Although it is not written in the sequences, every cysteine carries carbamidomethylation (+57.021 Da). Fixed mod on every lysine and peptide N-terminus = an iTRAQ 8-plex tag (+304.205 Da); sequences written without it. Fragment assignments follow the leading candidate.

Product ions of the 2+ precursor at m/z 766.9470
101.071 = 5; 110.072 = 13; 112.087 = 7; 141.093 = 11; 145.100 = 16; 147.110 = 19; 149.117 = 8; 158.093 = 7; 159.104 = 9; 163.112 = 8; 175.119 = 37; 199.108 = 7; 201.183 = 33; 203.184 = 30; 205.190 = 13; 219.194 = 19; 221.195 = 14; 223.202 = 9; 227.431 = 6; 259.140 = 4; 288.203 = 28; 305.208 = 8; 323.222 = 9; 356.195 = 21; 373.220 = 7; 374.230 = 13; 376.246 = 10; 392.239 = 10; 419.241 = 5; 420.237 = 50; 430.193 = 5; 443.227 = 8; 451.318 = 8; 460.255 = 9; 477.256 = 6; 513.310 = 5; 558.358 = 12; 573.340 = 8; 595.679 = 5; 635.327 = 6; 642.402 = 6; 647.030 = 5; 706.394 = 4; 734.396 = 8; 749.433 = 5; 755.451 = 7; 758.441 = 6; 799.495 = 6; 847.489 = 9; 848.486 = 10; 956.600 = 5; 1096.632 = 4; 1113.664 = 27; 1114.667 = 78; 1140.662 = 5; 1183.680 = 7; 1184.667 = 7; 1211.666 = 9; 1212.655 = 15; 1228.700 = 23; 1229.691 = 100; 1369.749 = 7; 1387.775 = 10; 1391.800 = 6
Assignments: 420.237 -> b1+, 175.119 -> y1+, 1113.664 -> y11+, 356.195 -> y3-NH3+, 392.239 -> a1+, 460.255 -> y4+, 847.489 -> b6+, 734.396 -> b5+, 573.340 -> y5+, 443.227 -> y4-NH3+, 112.087 -> Imm-R-NH3, 373.220 -> y3+, 158.093 -> y1-NH3+, 758.441 -> precursor-NH3++, 635.327 -> b4+, 477.256 -> b2+, 799.495 -> y7+, 259.140 -> y2-NH3+, 1096.632 -> y11-NH3+
Best candidate: N(+0.98)GTGVLILSPTR 0.99
PTMs: deamidation on N1
Formula: C60[13C]7H117N18[15N]O21
Share of listed intensity explained: 27%
Neutral mass: 1531.879 Da
Stretches of unproven order: T3-G4, P10-T11

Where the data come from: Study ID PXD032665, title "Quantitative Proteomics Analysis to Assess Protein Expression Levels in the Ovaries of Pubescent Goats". Source organism: Capra hircus. Experimental condition: strain: Anhui white goat; material: ovary; itraq mix: prepubertal and pubertal ovaries. Proteins were cut into peptides with trypsin. Run on Q Exactive HF.